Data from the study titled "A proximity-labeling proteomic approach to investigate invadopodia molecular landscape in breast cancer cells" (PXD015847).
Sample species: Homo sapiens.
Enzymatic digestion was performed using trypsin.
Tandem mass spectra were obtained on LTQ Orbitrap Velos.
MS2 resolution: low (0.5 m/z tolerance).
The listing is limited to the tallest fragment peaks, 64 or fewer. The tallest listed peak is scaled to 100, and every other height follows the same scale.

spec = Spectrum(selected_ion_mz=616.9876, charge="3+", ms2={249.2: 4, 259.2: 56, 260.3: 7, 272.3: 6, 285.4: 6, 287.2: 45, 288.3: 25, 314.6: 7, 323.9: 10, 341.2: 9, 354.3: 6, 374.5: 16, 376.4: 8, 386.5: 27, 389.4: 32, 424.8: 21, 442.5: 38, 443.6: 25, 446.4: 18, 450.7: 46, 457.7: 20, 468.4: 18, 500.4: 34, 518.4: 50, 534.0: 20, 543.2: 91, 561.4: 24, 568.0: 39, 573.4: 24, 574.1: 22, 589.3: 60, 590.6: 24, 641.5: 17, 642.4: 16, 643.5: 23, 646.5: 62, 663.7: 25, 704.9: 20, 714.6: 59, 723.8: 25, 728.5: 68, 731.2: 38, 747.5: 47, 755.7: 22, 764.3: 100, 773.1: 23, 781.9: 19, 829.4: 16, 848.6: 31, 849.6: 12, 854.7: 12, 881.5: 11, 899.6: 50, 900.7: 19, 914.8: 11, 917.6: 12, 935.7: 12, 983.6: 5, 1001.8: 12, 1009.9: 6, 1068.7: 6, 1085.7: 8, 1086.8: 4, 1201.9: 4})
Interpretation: (+26.02)-LFVGGLDWSTTQETLR (highly likely)
Error: -0.4 ppm
Intensity explained: 45%
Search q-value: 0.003
Observed mass: 1847.941 Da
Interpreted peaks:
259.2 a2
287.2 b2
288.3 y2
323.9 y5 2+
374.5 y6 2+
386.5 b3
389.4 y3
424.8 y7 2+
468.4 y8 2+
500.4 b5
518.4 y4
543.2 b10-H2O 2+
561.4 y9 2+
646.5 y5
728.5 b7
731.2 b13 2+
747.5 y6
848.6 y7
849.6 y7 isotope
917.6 y8-H2O
935.7 y8
983.6 b9-H2O